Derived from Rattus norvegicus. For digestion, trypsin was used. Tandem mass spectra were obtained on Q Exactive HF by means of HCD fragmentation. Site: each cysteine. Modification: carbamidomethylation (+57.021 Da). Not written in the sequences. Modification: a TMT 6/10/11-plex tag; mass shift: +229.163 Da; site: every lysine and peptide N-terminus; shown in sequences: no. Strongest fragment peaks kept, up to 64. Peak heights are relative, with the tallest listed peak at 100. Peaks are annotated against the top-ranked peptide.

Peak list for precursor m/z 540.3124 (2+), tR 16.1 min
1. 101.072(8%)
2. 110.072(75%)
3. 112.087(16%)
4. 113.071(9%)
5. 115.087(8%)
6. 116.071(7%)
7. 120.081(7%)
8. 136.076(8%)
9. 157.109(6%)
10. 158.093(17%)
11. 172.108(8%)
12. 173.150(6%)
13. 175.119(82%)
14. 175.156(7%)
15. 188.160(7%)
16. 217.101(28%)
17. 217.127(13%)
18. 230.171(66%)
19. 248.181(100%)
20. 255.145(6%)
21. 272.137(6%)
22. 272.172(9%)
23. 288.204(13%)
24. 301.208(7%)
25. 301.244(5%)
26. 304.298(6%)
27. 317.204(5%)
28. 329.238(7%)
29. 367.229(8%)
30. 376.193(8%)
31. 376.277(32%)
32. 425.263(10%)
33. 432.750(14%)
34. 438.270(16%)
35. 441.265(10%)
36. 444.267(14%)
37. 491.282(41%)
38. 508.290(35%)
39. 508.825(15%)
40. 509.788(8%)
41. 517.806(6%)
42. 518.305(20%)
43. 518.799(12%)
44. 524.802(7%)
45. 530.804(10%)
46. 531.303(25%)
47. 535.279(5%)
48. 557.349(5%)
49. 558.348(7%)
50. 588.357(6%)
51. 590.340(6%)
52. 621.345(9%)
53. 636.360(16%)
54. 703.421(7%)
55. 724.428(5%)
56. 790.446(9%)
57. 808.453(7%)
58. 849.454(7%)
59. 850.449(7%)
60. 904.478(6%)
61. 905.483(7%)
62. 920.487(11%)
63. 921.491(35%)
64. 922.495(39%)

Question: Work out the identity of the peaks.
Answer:
m/z 175.119: y1
m/z 272.172: y2
m/z 636.360: y5
m/z 376.193: y6++
m/z 329.238: b1
m/z 444.267: b2
m/z 557.349: b3
m/z 808.453: b5
m/z 157.109: y1-H2O
m/z 158.093: y1-NH3
m/z 255.145: y2-NH3
m/z 790.446: b5-H2O
m/z 301.244: a1
m/z 531.303: p-H2O++
m/z 110.072: imm. H
m/z 112.087: imm. R-NH3
m/z 230.171: whole tag

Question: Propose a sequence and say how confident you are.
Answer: VDLHNPR
Match confidence: very likely
Alternatives: none found

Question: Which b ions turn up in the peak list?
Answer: b1, b2, b3 and b5.

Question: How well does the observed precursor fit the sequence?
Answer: The calculated m/z is 540.3116, so the error is +1.5 ppm.

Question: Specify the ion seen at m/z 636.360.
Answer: The ion at m/z 636.360 is y5, corresponding to the last 5 residues (LHNPR), charge 1+.